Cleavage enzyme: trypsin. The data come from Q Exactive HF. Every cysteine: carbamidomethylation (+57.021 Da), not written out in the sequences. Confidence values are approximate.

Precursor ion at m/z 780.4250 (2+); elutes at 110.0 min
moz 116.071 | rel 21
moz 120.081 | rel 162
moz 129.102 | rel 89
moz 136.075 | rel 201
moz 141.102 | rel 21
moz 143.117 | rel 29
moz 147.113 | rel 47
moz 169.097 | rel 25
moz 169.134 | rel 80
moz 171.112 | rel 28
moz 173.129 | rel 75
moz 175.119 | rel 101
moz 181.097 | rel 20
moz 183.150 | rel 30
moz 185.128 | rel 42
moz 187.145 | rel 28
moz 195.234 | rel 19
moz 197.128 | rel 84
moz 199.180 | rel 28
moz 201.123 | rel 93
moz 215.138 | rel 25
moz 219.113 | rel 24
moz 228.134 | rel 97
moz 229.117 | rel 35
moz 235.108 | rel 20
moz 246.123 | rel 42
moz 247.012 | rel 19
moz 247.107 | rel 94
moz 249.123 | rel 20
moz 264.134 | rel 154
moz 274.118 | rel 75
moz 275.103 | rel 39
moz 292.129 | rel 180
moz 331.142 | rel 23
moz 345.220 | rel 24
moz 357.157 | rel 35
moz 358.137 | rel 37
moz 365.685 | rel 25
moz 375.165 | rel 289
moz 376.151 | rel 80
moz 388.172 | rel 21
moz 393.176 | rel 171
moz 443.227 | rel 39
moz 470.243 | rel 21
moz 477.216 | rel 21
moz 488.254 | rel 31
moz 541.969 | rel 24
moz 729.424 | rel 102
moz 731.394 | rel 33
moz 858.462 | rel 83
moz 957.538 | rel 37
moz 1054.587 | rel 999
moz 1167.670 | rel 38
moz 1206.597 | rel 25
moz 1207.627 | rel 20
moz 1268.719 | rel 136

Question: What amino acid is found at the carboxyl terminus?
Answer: Arginine (R)

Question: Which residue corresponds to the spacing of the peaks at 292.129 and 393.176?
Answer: With a residue mass of 101.048, threonine (T) matches the gap of 101.047.

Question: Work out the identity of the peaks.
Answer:
y10: 1054.587
b3-H2O: 375.165
imm. Y: 136.075
b2: 292.129
b3: 393.176
a2: 264.134
y12: 1268.719
y7: 729.424
y1: 175.119
VE-CO internal: 201.123
PV internal: 197.128
y8: 858.462
PV-CO internal: 169.134
b3-NH3: 376.151
b2-H2O: 274.118
AL internal: 185.128
b2-NH3: 275.103
y11: 1167.670
y9: 957.538
VE internal: 229.117
b4-H2O: 488.254
AV-CO internal: 143.117
TI-CO internal: 187.145
AV internal: 171.112
TI internal: 215.138
y3: 345.220

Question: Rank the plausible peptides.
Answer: QYTIPVEAALEAVR
Match probability: 99%
Competing matches: none

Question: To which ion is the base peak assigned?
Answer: At m/z 1054.587: y10, corresponding to the last 10 residues (PVEAALEAVR), charge 1+.

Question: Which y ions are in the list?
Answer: y1, y3, y7, y8, y9, y10, y11 and y12.